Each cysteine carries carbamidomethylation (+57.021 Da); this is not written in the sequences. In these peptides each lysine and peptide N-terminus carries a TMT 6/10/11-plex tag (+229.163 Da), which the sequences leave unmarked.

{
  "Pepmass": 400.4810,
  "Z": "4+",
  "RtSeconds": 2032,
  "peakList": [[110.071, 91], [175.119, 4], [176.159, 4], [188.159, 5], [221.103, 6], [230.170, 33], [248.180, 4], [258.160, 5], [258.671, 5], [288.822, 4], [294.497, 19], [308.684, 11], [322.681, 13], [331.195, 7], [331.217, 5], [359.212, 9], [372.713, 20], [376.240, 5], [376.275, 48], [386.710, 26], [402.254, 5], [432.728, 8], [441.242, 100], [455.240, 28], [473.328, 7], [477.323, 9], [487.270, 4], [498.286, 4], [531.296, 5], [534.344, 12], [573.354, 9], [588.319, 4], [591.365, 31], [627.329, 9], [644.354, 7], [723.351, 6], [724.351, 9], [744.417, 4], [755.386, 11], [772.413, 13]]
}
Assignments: [(110.071, "H immonium"), (376.275, "y1"), (230.170, "cleaved tag"), (591.365, "y4"), (455.240, "b5++"), (386.710, "b4++"), (322.681, "b3++"), (772.413, "b4"), (534.344, "y3"), (755.386, "b4-NH3"), (627.329, "b3-NH3"), (573.354, "y4-H2O"), (477.323, "y2"), (359.212, "b1"), (644.354, "b3"), (258.160, "b2++"), (331.217, "a1"), (258.671, "y3-H2O++"), (744.417, "a4"), (498.286, "b2-NH3")]
Proposed peptide: EREQHVGGTK
Reliability: 99%
Alternatives: none
Modifications: only the fixed ones | Chemical formula: C62[13C]8H117N19[15N]2O21 | Calculated mass: 1597.8942 Da | Error: +0.4 ppm | Share of listed intensity explained: 61% | Bonds covered: 9 of 9

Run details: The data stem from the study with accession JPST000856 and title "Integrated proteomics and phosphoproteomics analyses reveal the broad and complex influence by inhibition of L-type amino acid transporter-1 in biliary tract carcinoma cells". Species sampled: Homo sapiens. Experimental condition: strain: KKU-213; material: biliary tract cancer cells; extract: whole proteome. Digestion enzyme: trypsin. The mass spectrometer was Q Exactive.